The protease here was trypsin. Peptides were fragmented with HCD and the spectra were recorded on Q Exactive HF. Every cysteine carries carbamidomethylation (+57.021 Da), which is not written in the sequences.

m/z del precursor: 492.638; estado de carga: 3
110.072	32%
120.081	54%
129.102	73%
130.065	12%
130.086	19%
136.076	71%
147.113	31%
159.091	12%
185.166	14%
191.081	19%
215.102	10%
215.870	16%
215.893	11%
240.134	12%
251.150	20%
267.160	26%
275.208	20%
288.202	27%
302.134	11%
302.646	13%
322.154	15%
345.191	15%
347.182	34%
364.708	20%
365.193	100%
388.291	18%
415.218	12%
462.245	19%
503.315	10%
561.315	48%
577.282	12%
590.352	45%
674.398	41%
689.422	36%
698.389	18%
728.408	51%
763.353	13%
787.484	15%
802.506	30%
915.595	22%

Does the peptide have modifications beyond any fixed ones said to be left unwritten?
None.

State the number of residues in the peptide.
13 residues.

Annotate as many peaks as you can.
imm H 110.072 | y1-H2O 129.102 | y1-NH3 130.086 | y1 147.113 | b2 251.150 | y2 275.208 | internal-VSD 302.134 | b3-H2O 347.182 | b3 365.193 | y3 388.291 | internal-LVSD 415.218 | b4 462.245 | y4 503.315 | b5 561.315 | y5 590.352 | b6 674.398 | y6 689.422 | b7 787.484 | y7 802.506 | y8 915.595

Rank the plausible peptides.
HINPVLLVSDIKK, probability 99%

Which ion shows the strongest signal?
m/z 365.193, ion b3, the first 3 residues (HIN), charge 1+.

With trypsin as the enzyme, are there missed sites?
1 found, after K12.